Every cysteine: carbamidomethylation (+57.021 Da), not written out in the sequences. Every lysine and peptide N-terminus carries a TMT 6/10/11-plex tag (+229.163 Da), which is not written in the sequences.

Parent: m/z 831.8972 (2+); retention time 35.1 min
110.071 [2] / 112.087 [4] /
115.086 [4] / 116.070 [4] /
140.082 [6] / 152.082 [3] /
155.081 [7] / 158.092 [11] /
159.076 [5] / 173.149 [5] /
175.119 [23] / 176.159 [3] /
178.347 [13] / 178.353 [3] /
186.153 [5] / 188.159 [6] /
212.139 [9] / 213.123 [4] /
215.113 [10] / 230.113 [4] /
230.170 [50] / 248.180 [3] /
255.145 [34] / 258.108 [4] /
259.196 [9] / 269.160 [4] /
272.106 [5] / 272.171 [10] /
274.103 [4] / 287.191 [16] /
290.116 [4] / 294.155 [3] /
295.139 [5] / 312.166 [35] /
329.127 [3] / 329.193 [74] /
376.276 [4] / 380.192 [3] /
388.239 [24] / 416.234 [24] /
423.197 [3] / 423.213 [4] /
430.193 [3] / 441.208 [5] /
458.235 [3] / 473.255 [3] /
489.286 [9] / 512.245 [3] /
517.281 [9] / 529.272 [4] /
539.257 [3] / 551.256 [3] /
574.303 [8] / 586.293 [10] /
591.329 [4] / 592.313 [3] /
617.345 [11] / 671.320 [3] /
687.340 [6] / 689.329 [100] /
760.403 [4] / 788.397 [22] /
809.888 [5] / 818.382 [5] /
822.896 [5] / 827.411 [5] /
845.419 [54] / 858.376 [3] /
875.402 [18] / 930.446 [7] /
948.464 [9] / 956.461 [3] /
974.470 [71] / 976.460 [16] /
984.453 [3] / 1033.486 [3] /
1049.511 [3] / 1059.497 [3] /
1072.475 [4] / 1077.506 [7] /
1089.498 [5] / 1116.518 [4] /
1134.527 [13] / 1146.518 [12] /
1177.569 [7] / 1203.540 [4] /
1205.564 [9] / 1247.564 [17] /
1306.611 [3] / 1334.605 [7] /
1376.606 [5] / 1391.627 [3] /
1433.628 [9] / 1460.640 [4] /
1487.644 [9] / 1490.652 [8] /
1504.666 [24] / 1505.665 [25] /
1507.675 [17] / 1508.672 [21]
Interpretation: GETGDVGMTGAEGPR [confident]
Error: -5.0 ppm; Matched intensity: 75%; Bond coverage: 14 of 14; Neutral mass: 1661.780 Da
Assigned peaks:
Imm-R-NH3: 112.087
internal-GP: 155.081
y1-NH3: 158.092
internal-TG: 159.076
y1: 175.119
internal-TGA: 230.113
intact tag: 230.170
y2-NH3: 255.145
internal-GAE: 258.108
a1: 259.196
internal-GMT-H2O: 272.106
y2: 272.171
internal-TGD: 274.103
b1: 287.191
internal-GMT: 290.116
y3-NH3: 312.166
y3: 329.193
a2: 388.239
b2: 416.234
y4-NH3: 441.208
y4: 458.235
a3: 489.286
y5-NH3: 512.245
b3: 517.281
y5: 529.272
b4: 574.303
y6: 586.293
b5-H2O: 671.320
y7: 687.340
b5: 689.329
a6: 760.403
b6: 788.397
y8: 818.382
parent-H2O 2+: 822.896
b7-H2O: 827.411
b7: 845.419
y9-NH3: 858.376
y9: 875.402
a8: 948.464
y10-H2O: 956.461
y10: 974.470
b8: 976.460
a9: 1049.511
b9-H2O: 1059.497
y11-NH3: 1072.475
b9: 1077.506
y11: 1089.498
b10-H2O: 1116.518
b10: 1134.527
y12: 1146.518
a11: 1177.569
b11: 1205.564
y13: 1247.564
a12: 1306.611
b12: 1334.605
y14: 1376.606
b13: 1391.627

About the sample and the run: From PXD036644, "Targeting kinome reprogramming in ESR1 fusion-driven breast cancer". The study covers Homo sapiens and Mus musculus. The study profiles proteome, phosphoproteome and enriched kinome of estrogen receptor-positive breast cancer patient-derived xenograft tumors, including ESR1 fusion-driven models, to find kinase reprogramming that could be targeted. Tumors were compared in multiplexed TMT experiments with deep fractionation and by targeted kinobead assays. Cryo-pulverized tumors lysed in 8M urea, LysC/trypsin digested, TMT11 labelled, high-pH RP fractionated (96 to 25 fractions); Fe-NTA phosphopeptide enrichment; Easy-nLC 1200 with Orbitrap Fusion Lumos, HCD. The proteins were cleaved with trypsin. Ions fragmented via HCD.